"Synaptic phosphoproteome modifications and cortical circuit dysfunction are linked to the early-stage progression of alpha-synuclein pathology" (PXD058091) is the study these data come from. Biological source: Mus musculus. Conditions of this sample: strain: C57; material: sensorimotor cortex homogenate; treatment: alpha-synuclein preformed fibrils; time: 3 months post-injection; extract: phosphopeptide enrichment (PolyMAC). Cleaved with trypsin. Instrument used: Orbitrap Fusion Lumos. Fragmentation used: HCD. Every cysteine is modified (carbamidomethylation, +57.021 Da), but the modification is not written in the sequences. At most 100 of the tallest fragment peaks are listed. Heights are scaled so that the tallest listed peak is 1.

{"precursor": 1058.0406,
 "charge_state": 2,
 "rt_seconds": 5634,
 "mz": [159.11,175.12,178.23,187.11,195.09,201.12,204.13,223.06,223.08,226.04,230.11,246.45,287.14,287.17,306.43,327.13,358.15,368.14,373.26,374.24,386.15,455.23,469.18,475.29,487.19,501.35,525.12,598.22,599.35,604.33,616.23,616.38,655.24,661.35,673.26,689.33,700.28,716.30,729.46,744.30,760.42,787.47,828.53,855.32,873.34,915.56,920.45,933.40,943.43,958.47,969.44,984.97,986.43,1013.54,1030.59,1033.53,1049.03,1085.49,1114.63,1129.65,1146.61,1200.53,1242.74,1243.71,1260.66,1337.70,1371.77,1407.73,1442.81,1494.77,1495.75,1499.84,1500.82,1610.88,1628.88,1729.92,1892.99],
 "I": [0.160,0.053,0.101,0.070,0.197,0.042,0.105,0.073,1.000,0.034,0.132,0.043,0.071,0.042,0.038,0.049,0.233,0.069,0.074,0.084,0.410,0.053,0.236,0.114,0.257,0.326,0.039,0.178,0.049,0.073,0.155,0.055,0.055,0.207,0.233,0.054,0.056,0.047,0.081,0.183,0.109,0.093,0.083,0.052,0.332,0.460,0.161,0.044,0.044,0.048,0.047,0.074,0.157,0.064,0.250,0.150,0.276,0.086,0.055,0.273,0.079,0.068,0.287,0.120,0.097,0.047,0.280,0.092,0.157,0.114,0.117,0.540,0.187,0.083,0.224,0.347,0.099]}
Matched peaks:
- y4, 501.35
- y5 +D, 616.38
- y6 +L, 729.46
- y7 +V, 828.53
- y8 +S, 915.56
- y9 +D, 1030.59
- y10 +V, 1129.65
- y11 +L, 1242.74
- y12 +E, 1371.77
- y13 +A, 1442.81
- y14 +G, 1499.84
- y15 +E, 1628.88
- y16 +T, 1729.92
- y17 +Y, 1892.99
- b2 +[Formyl]-GH, 223.08
- b3 +Y, 386.15
- b4 +T, 487.19
- b5 +E, 616.23
- b6 +G, 673.26
- b7 +A, 744.30
- b8 +E, 873.34
- b9 +L, 986.43
- b10 +V, 1085.49
- b11 +D, 1200.53
- b18²⁺, 984.97
- y5-NH3, 599.35
- y15-H2O, 1610.88
- b3-H2O, 368.14
- b4-H2O, 469.18
- b5-H2O, 598.22
- b6-H2O, 655.24
- b8-H2O, 855.32
- a2, 195.09
- a3, 358.15
- precursor-H2O²⁺, 1049.03
- SV-CO internal, 159.11
- SV internal, 187.11
Rank 1: [Formyl]-GHYTEGAELVDSVLDVVRK
Posterior probability: 90%
Chemical formula: C92H147N25O32
Theoretical neutral mass: 2114.0644 Da
Bond coverage: 15 of 18